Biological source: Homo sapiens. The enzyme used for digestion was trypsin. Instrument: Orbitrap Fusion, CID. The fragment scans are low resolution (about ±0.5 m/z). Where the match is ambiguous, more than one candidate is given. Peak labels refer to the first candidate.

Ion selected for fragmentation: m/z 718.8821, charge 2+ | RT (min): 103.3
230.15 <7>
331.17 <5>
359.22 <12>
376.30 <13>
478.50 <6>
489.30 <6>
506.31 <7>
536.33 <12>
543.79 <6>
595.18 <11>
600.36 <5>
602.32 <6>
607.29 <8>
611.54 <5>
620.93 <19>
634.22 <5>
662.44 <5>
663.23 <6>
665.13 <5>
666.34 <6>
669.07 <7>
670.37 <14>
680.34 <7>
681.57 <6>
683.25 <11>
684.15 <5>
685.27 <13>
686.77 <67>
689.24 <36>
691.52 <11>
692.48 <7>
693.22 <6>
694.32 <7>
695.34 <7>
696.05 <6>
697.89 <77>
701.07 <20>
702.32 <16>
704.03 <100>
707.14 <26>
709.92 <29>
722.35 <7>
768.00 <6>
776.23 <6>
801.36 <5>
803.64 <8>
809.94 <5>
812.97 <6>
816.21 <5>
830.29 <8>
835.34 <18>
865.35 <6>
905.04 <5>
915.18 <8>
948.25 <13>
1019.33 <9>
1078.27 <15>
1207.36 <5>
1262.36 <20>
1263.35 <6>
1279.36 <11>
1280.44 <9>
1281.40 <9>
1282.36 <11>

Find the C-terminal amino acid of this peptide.
Residue: arginine (R).

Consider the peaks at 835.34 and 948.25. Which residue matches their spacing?
A gap of 112.91 fits leucine or isoleucine (L/I), residue mass 113.08.

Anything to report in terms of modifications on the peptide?
Yes, this peptide carries a TMT 6/10/11-plex tag on the N-terminus.

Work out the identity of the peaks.
830.29: y7+ | 1078.27: y9+ | 359.22: b1+ | 607.29: b3+ | 835.34: b5+ | 948.25: b6+ | 1019.33: b7+ | 1262.36: b9+ | 704.03: b4-H2O+ | 331.17: a1+ | 709.92: prec-H2O++ | 1263.35: b9+ isotope

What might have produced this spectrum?
(tmt)-EFTDLLAQDR
Conf.: secure, 99%

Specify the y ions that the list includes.
y7 and y9.

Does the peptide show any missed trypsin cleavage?
No missed sites.

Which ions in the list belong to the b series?
b1, b3, b5, b6, b7 and b9.

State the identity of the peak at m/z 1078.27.
Identity of m/z 1078.27: y9+ - the last 9 residues (FTDLLAQDR), charge 1+.